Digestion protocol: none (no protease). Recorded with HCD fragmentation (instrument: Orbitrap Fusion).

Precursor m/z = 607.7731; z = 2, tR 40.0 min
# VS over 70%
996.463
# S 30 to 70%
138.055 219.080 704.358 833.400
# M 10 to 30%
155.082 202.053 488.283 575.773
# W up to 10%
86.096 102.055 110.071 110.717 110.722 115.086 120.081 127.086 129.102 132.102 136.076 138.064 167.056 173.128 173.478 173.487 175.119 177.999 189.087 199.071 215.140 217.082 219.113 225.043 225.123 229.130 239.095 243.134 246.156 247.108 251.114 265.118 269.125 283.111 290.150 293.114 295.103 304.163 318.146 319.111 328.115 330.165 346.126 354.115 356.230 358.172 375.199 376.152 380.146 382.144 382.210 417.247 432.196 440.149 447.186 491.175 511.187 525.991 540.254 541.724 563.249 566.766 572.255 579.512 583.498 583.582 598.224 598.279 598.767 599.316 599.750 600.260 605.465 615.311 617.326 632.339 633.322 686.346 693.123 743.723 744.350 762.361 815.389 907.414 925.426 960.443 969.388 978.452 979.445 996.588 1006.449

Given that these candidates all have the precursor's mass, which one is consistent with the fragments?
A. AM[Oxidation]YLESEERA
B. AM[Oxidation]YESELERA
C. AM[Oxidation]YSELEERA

Option B. Match counts for b and y ions: 9 for A, 14 for B and 11 for C.

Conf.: very strong
Fragment annotation: immonium L/I = 86.096, immonium E = 102.055, immonium Y = 136.076, b2-CH4SO = 155.082, int. ES-CO = 189.087, int. ES-H2O = 199.071, int. EL-CO = 215.140, int. ES = 217.082, b2 = 219.080, int. EL-H2O = 225.123, y2-NH3 = 229.130, int. EL = 243.134, y2 = 246.156, int. YE-CO = 265.118, int. YE = 293.114, b3-CH4SO = 318.146, int. ESE-H2O = 328.115, int. SEL = 330.165, int. ESE = 346.126, y3-NH3 = 358.172, y3 = 375.199, int. YES = 380.146, b3 = 382.144, int. M[Oxidation]YE = 440.149, b4-CH4SO = 447.186, y4 = 488.283, b4 = 511.187, y9-CH4SO++ = 540.254, b9++ = 563.249, y9++ = 572.255, precursor-CH4SO++ = 575.773, b5 = 598.224, precursor-H2O++ = 598.767, y5-H2O = 599.316, y5 = 617.326, y6-H2O = 686.346, y6 = 704.358, y7-H2O = 815.389, y7 = 833.400, b8 = 969.388, y8-H2O = 978.452, y8-NH3 = 979.445, y8 = 996.463